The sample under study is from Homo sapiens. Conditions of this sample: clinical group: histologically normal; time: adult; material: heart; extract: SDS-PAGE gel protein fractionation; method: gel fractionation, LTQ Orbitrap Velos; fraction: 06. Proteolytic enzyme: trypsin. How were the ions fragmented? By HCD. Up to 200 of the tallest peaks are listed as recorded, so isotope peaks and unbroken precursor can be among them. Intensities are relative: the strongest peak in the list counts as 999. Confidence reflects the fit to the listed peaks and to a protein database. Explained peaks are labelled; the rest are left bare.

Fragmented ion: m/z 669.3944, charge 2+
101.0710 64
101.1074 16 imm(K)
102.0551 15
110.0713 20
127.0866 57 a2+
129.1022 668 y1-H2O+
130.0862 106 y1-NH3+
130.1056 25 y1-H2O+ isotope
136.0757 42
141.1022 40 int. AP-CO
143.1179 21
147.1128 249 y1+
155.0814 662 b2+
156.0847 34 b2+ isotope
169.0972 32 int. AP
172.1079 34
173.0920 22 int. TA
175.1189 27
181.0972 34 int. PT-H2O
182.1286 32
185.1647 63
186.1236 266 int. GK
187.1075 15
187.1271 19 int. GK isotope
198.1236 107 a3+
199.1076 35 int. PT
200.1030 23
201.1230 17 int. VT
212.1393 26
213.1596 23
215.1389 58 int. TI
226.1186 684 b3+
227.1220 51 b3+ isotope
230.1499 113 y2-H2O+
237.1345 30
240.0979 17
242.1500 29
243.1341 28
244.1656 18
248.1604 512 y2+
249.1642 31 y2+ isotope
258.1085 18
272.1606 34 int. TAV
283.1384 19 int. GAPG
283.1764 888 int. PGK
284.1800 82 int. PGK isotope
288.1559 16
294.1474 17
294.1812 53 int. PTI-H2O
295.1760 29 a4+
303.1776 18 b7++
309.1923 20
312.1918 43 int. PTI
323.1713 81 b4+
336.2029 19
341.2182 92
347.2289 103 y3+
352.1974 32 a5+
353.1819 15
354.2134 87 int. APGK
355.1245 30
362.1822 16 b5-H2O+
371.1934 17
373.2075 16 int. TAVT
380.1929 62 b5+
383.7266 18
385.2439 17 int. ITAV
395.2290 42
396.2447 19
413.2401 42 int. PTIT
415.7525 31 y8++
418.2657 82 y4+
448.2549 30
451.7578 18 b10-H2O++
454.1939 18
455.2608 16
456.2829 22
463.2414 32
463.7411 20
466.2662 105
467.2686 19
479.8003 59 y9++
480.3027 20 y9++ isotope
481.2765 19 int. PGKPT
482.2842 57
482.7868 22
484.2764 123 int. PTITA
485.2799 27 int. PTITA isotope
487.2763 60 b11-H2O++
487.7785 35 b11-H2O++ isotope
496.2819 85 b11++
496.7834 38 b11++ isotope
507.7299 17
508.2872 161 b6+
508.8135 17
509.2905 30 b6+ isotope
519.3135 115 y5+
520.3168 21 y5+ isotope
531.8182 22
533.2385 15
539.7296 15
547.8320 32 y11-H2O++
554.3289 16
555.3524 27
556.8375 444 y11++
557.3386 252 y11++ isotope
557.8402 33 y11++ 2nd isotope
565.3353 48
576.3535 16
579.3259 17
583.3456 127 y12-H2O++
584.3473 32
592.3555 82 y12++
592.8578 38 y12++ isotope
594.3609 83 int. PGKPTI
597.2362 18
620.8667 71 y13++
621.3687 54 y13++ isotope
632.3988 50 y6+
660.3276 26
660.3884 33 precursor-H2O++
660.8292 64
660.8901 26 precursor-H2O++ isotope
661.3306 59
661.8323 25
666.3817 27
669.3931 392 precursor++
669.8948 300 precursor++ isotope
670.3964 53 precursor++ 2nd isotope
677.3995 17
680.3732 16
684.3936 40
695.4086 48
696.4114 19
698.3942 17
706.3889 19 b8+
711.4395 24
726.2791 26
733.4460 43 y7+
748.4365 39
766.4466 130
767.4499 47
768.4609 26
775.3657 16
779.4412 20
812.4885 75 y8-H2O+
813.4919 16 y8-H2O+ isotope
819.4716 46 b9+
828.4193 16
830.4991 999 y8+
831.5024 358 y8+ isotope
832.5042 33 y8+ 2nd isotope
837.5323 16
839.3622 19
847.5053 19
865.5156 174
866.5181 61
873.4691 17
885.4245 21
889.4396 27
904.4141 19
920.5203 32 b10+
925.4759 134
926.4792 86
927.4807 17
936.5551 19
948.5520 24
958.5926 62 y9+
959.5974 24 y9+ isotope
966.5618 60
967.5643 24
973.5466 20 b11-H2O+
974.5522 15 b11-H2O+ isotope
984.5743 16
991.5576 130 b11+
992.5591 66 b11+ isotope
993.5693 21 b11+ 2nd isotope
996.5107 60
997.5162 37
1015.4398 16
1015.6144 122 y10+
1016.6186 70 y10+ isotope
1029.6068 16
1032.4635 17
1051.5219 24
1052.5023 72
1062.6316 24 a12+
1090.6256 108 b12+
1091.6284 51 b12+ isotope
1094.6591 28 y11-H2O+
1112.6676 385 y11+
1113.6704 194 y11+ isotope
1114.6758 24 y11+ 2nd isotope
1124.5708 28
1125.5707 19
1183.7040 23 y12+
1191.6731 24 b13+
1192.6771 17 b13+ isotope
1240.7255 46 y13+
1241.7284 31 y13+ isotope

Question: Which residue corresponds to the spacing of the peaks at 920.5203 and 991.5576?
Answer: The separation is 71.0373, consistent with alanine (A) at residue mass 71.0371.

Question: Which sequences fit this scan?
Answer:
1) PGAPGKPTITAVTK | firm, 99%